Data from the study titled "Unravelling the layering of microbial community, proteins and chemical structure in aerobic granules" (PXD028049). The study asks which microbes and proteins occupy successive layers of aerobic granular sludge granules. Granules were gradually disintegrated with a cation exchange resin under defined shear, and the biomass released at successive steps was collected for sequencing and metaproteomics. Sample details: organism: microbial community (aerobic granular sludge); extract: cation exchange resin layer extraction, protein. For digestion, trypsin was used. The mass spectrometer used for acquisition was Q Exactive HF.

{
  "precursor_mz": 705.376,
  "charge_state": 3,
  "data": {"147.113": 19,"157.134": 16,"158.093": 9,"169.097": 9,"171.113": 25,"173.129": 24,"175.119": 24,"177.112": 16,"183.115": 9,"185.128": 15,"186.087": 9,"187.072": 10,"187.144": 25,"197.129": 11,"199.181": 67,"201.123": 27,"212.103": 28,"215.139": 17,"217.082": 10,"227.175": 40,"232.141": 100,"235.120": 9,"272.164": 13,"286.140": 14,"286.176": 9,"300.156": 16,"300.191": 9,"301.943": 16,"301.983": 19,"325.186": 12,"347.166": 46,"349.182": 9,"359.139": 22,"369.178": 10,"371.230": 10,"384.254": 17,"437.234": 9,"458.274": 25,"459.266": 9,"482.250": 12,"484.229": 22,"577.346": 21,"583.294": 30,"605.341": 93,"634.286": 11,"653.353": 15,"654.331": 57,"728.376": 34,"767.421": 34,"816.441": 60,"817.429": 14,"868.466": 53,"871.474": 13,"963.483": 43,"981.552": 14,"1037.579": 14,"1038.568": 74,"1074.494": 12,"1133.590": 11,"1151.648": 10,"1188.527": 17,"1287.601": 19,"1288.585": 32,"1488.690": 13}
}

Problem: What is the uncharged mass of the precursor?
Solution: 2113.106 Da; that is (m/z − 1.00728) times 3.

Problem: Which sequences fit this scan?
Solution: RSTIFPNM(+15.99)IGLTIAVHN(+0.98)GR [0.99]

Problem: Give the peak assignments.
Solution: 157.134 [internal IA-CO] | 158.093 [y1-NH3+] | 171.113 [internal IG] | 175.119 [y1+] | 185.128 [internal IA] | 187.144 [internal TI-CO] | 197.129 [internal TI-H2O] | 212.103 [internal PN] | 215.139 [internal TI] | 232.141 [y2+] | 272.164 [internal GLT] | 286.176 [internal TIA] | 347.166 [y3+] | 359.139 [internal PNM(+15.99)] | 458.274 [b4+] | 484.229 [y4+] | 577.346 [a5+] | 583.294 [y5+] | 605.341 [b5+] | 654.331 [y6+] | 767.421 [y7+] | 816.441 [b7+] | 868.466 [y8+] | 963.483 [b8+] | 981.552 [y9+] | 1038.568 [y10+] | 1133.590 [b10+] | 1151.648 [y11+]

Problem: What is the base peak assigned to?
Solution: The ion y2+ accounts for m/z 232.141: the last 2 residues (GR), charge 1+.

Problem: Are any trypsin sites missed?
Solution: 1 found, after R1.

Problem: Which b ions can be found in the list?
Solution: b4, b5, b7, b8 and b10.

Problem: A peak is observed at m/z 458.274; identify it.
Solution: The annotation at m/z 458.274 is b4+, which stands for the first 4 residues (RSTI), charge 1+.